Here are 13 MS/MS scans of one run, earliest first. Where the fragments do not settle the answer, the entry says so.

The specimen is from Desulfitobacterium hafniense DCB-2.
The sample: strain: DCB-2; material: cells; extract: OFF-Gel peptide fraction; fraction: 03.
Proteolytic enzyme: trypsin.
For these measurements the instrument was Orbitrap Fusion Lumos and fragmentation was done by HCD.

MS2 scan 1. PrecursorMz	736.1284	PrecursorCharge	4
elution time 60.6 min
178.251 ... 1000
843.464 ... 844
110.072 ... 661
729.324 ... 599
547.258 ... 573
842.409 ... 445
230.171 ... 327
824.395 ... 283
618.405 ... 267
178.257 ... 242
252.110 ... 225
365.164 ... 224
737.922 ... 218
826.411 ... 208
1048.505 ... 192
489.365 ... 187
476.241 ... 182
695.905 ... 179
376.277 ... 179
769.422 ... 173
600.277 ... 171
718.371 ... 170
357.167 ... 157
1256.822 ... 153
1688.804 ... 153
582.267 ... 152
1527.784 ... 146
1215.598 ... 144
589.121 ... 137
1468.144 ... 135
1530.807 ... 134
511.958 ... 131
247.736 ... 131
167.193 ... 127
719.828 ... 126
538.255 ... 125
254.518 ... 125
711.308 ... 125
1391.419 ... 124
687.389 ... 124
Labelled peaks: 376.277: y1; 489.365: y2; 618.405: y3; 695.905: y8^2; 769.422: y9^2; 600.277: b3; 729.324: b4; 365.164: b4^2; 842.409: b5; 547.258: b7^2; 687.389: y8-NH3^2; 582.267: b3-H2O; 711.308: b4-H2O; 824.395: b5-H2O; 538.255: b7-H2O^2; 252.110: internal-HN; 110.072: imm. H; 230.171: cleaved tag
Best hit: [TMT6plex]-GC[Carbamidomethyl]H[Oxidation]ELHNVPDM[Oxidation]GNEK[TMT6plex]DEIK[TMT6plex]
Estimated probability: 70%
Other candidates: none of these (confidence 30%)

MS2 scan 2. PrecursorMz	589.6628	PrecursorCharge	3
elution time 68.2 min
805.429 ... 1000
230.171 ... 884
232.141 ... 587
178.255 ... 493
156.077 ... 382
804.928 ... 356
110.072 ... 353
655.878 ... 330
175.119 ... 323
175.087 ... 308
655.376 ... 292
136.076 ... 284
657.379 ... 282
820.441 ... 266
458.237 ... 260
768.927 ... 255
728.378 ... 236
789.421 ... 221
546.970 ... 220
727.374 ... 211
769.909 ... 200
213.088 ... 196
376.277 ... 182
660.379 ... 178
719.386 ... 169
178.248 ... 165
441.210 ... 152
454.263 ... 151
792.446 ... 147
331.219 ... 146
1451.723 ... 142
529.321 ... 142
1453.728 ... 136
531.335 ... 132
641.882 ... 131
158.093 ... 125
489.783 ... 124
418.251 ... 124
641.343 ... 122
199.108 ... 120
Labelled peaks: 175.119: y1; 232.141: y2; 458.237: y4; 489.783: y6^2; 331.219: b1; 418.251: b2; 531.335: b3; 660.379: b4; 789.421: b5; 655.376: b7^2; 158.093: y1-NH3; 441.210: y4-NH3; 136.076: imm. Y; 230.171: cleaved tag; 655.878: b7^2 13C
Best hit: [TMT6plex]-TSLEEYK[TMT6plex]PQ[Deamidated]GR
Estimated probability: 98%

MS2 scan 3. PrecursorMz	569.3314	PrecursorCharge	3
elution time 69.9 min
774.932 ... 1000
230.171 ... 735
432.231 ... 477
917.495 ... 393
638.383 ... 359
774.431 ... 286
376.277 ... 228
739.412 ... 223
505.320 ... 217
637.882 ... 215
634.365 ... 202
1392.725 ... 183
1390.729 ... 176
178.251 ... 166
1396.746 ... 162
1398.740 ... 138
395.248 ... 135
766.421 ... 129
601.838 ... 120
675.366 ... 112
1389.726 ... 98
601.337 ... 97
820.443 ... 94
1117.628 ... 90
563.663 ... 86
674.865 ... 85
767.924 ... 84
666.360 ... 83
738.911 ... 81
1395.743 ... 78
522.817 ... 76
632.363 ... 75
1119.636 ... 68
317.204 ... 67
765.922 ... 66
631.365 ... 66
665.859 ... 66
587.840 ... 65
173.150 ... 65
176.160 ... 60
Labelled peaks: 376.277: y1; 505.320: y2; 634.365: y3; 820.443: y4; 917.495: y5; 637.882: y6^2; 317.204: b1; 432.231: b2; 395.248: b3^2; 601.337: b6^2; 665.859: b7^2; 230.171: cleaved tag; 601.838: b6^2 13C; 666.360: b7^2 13C
Best hit: [TMT6plex]-SDK[TMT6plex]PWEQ[Deamidated]K[TMT6plex]
Estimated probability: 99%

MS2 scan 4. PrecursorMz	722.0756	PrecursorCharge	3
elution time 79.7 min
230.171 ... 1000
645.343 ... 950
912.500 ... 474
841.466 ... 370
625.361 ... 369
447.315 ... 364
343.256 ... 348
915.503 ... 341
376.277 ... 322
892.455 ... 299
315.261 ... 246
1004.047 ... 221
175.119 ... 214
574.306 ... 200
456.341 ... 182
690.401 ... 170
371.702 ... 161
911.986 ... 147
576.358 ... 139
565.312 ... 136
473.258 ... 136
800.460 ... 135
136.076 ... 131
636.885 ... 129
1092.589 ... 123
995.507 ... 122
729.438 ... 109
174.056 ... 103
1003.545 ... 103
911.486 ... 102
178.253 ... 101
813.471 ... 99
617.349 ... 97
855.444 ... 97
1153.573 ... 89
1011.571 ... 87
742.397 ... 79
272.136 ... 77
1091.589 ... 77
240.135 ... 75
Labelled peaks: 175.119: y1; 565.312: y4; 892.455: y7; 625.361: y8^2; 911.486: y14^2; 343.256: b1; 456.341: b2; 729.438: b5; 915.503: b7; 636.885: b8^2; 272.136: y2-NH3; 315.261: a1; 136.076: imm. Y; 230.171: cleaved tag; 911.986: y14^2 13C
Best hit: [TMT6plex]-IISGEADK[TMT6plex]PTELYNR
Estimated probability: 99%

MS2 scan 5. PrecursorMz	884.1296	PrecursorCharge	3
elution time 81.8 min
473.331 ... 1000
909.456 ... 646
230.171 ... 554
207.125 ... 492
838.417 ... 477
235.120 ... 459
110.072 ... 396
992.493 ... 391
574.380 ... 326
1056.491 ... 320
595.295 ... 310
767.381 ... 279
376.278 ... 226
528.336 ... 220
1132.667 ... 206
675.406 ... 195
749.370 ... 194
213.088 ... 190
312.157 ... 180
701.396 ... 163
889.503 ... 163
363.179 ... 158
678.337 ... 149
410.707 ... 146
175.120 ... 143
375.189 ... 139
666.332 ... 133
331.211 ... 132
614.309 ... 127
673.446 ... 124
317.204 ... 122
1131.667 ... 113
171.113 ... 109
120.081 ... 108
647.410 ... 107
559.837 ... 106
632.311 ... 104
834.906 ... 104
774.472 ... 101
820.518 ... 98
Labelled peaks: 376.278: y1; 473.331: y2; 574.380: y3; 673.446: y4; 820.518: y5; 1131.667: y8; 317.204: b1; 595.295: b3; 666.332: b4; 767.381: b5; 838.417: b6; 909.456: b7; 1056.491: b8; 749.370: b5-H2O; 992.493: b8-CH4SO; 207.125: internal-PH-CO; 213.088: internal-PD; 235.120: internal-PH; 312.157: internal-PDV; 363.179: internal-PHQ; 110.072: imm. H; 120.081: imm. F; 230.171: cleaved tag
Best hit: [TMT6plex]-SYDATAAM[Oxidation]PHQTPDVFVTPK[TMT6plex]
Estimated probability: 98%

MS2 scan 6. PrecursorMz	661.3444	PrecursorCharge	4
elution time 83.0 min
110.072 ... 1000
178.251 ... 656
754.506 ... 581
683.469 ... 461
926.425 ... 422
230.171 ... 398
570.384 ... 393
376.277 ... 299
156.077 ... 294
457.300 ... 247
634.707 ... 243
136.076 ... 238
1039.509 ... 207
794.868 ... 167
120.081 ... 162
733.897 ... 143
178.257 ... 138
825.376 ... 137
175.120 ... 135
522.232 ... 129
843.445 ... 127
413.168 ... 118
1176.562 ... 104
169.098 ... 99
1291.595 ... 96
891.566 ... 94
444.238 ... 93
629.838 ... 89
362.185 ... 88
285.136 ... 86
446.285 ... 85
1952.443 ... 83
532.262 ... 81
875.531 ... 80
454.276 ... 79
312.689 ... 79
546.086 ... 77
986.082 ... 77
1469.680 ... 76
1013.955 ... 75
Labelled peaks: 175.120: y1; 825.376: y6; 926.425: y7; 1039.509: y8; 1176.562: y9; 1291.595: y10; 794.868: y13^2; 457.300: b2; 570.384: b3; 683.469: b4; 754.506: b5; 891.566: b6; 446.285: b6^2; 733.897: b11^2; 169.098: internal-PA; 413.168: internal-PAED; 110.072: imm. H; 136.076: imm. Y; 230.171: cleaved tag
Best hit: [TMT6plex]-NLLLAHYPAEDHLTEQEYTR
Estimated probability: 99%

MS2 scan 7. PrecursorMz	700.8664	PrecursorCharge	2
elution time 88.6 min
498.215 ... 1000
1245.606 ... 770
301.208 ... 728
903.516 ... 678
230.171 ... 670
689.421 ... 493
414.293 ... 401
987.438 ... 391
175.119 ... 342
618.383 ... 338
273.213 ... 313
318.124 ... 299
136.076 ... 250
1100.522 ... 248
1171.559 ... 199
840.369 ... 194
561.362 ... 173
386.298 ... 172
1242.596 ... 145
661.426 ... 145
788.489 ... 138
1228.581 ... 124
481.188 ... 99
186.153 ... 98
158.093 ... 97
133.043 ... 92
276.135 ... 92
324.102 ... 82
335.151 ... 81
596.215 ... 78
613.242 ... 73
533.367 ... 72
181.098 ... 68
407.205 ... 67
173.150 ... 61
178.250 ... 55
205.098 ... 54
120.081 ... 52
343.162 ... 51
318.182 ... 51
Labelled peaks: 175.119: y1; 335.151: y2; 498.215: y3; 613.242: y4; 840.369: y7; 987.438: y8; 1100.522: y9; 301.208: b1; 414.293: b2; 561.362: b3; 618.383: b4; 689.421: b5; 788.489: b6; 903.516: b7; 158.093: y1-NH3; 318.124: y2-NH3; 481.188: y3-NH3; 596.215: y4-NH3; 273.213: a1; 386.298: a2; 533.367: a3; 661.426: a5; 205.098: internal-FG; 276.135: internal-FGA; 318.182: internal-IFG; 324.102: internal-YC[Carbamidomethyl]; 343.162: internal-GAVD; 120.081: imm. F; 133.043: imm. C(cam); 136.076: imm. Y; 230.171: cleaved tag
Best hit: [TMT6plex]-AIFGAVDYC[Carbamidomethyl]R
Estimated probability: 99%

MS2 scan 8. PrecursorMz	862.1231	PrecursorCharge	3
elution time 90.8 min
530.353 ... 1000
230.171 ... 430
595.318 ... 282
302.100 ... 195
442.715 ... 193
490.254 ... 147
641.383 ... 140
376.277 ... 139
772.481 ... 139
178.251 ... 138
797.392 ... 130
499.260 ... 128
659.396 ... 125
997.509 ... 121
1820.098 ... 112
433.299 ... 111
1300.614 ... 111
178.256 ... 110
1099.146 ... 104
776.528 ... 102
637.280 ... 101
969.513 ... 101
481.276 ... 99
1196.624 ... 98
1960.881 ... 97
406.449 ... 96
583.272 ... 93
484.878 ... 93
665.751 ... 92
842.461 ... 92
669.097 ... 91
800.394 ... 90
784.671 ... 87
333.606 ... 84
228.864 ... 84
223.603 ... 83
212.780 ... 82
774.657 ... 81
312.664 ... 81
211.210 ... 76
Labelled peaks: 376.277: y1; 433.299: y2; 530.353: y3; 659.396: y4; 772.481: y5; 481.276: b2; 595.318: b3; 797.392: b4; 442.715: b5^2; 997.509: b6; 499.260: b6^2; 1300.614: b9; 641.383: y4-H2O; 842.461: y14-NH3^2; 490.254: b6-H2O^2; 969.513: a6; 302.100: internal-DEG; 230.171: cleaved tag
Best hit: [TMT6plex]-HNNW[Oxidation]SLSTDEGVNLLEPGK[TMT6plex]
Estimated probability: 90%

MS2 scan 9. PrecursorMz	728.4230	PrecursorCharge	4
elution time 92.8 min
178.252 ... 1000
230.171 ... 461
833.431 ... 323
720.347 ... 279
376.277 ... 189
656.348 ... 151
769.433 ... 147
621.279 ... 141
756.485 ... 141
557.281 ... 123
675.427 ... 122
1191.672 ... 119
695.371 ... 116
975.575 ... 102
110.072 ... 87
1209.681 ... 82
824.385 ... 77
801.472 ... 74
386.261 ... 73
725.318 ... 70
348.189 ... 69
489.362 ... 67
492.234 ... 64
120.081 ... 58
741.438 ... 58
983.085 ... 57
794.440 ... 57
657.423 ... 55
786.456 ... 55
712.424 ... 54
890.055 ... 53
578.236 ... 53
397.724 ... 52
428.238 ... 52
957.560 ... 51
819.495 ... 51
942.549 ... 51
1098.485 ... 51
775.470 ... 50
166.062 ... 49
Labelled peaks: 376.277: y1; 489.362: y2; 675.427: y4; 1209.681: y9; 890.055: y12^2; 983.085: y14^2; 492.234: b2; 621.279: b3; 720.347: b4; 833.431: b5; 786.456: y5-NH3; 942.549: y7-NH3; 1191.672: y9-H2O; 428.238: b2-CH4SO; 557.281: b3-CH4SO; 656.348: b4-CH4SO; 769.433: b5-CH4SO; 712.424: prec-CH4SO^4; 110.072: imm. H; 230.171: cleaved tag
Best hit: [TMT6plex]-M[Oxidation]DEVLIGEVIK[TMT6plex]PH[Oxidation]GVQGEIK[TMT6plex]
Estimated probability: 20%
Other candidates: [TMT6plex]-M[Oxidation]DEVLIGEVIK[TMT6plex]P[Oxidation]HGVQGEIK[TMT6plex] (confidence 20%); none of these (confidence 60%)
Localization is not certain.

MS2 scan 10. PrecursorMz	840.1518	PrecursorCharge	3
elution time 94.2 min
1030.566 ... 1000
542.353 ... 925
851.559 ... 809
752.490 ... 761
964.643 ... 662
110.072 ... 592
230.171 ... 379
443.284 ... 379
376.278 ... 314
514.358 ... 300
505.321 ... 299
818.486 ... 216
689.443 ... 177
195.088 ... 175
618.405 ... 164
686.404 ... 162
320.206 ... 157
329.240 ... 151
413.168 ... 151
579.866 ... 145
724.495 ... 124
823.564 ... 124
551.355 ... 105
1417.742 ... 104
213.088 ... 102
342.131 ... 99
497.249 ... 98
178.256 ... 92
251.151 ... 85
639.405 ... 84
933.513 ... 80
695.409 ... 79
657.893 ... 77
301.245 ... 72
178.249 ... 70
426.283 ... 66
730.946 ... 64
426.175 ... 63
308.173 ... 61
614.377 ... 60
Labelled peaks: 376.278: y1; 505.321: y2; 618.405: y3; 689.443: y4; 818.486: y5; 933.513: y6; 1030.566: y7; 1417.742: y12; 329.240: b1; 443.284: b2; 542.353: b3; 639.405: b4; 752.490: b5; 851.559: b6; 964.643: b7; 551.355: b8^2; 579.866: b9^2; 695.409: b12^2; 614.377: b10-H2O^2; 657.893: b11-H2O^2; 686.404: b12-H2O^2; 301.245: a1; 514.358: a3; 724.495: a5; 823.564: a6; 195.088: internal-HG; 213.088: internal-PD; 251.151: internal-LH; 308.173: internal-LHG; 342.131: internal-PDE; 413.168: internal-PDEA; 110.072: imm. H; 230.171: cleaved tag
Best hit: [TMT6plex]-VNVPIVLHGSSGVPDEAIQ[Deamidated]K[TMT6plex]
Estimated probability: 99%

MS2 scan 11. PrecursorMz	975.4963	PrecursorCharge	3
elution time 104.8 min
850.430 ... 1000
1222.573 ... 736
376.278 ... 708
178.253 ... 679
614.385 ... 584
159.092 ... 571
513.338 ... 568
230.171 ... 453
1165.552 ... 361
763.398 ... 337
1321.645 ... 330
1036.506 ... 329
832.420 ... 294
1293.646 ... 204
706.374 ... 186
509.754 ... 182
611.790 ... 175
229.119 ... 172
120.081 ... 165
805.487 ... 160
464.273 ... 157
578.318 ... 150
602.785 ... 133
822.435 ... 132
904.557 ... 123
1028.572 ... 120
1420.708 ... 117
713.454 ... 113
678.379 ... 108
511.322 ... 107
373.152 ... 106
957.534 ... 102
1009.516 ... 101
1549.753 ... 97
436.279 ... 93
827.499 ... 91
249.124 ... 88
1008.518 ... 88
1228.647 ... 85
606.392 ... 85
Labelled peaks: -
Best hit: unknown

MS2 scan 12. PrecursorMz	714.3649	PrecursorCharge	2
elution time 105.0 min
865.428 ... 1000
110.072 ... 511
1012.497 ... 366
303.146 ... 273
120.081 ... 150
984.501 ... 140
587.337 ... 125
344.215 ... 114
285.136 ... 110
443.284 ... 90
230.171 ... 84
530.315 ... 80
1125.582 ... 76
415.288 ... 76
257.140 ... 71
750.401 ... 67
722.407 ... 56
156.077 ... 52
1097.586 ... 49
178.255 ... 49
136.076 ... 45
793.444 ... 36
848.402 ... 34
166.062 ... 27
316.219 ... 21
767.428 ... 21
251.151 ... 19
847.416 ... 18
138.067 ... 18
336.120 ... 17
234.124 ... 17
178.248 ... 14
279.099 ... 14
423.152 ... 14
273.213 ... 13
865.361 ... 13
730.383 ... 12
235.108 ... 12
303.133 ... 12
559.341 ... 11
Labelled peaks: 303.146: y2; 344.215: b1; 443.284: b2; 530.315: b3; 587.337: b4; 750.401: b5; 865.428: b6; 1012.497: b7; 1125.582: b8; 285.136: y2-H2O; 847.416: b6-H2O; 848.402: b6-NH3; 316.219: a1; 415.288: a2; 559.341: a4; 722.407: a5; 984.501: a7; 1097.586: a8; 251.151: internal-IH; 279.099: internal-YD; 336.120: internal-GYD; 423.152: internal-SGYD; 110.072: imm. H; 120.081: imm. F; 136.076: imm. Y; 230.171: cleaved tag
Best hit: [TMT6plex]-NVSGYDFIHF
Estimated probability: 99%

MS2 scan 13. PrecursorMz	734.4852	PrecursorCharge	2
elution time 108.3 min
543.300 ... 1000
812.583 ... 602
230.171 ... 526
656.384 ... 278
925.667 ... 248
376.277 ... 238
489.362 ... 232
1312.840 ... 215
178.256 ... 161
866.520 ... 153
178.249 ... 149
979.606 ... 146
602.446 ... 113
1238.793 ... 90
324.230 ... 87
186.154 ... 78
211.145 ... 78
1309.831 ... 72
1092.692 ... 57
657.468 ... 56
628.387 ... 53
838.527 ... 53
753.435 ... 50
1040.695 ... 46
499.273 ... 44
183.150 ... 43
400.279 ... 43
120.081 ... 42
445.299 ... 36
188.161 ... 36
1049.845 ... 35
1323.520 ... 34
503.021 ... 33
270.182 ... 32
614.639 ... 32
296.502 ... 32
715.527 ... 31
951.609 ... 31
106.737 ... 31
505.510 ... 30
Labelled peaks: 376.277: y1; 489.362: y2; 602.446: y3; 715.527: y4; 812.583: y5; 925.667: y6; 1040.695: y7; 543.300: b3; 656.384: b4; 753.435: b5; 866.520: b6; 979.606: b7; 1092.692: b8; 400.279: a2; 628.387: a4; 838.527: a6; 951.609: a7; 183.150: internal-IP-CO; 211.145: internal-IP; 324.230: internal-IPL; 230.171: cleaved tag
Best hit: [TMT6plex]-PTDIPLILK[TMT6plex]
Estimated probability: 99%